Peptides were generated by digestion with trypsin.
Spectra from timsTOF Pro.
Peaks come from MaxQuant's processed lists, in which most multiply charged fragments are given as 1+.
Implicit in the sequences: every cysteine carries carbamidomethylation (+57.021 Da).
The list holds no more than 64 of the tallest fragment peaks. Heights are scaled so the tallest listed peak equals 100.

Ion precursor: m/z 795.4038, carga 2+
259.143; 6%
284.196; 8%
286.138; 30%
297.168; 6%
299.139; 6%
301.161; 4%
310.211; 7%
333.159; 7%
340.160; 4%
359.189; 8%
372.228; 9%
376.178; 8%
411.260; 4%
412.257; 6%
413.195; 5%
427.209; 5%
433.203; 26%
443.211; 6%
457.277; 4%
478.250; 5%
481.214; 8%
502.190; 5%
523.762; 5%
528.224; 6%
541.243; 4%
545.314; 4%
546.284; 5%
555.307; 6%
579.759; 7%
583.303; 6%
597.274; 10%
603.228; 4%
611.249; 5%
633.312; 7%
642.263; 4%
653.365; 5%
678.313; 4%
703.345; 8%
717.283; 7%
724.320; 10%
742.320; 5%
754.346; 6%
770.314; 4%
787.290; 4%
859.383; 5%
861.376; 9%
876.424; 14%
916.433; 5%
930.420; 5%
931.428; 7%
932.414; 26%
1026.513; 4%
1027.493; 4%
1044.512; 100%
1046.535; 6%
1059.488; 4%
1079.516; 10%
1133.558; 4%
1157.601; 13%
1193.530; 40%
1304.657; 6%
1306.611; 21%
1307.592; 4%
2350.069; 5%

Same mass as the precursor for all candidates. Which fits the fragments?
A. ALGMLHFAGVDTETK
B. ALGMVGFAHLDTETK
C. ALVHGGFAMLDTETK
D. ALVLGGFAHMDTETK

ALVLGGFAHMDTETK, choice D.

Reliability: very strong, 98%
Peak labels: y4 478.250 | y6 724.320 | y7 861.376 | y8 932.414 | y11 1193.530 | y11++ 597.274 | y12 1306.611 | y13++ 703.345 | b3 284.196 | y3-H2O 359.189 | int(GFAH) 413.195
Further peaks fit a co-eluting peptide: DAVFIPAGWDNEKK (2+), giving b3 286.138 | y7 876.424 | y9 1044.512 | y10 1157.601 | y11 1304.657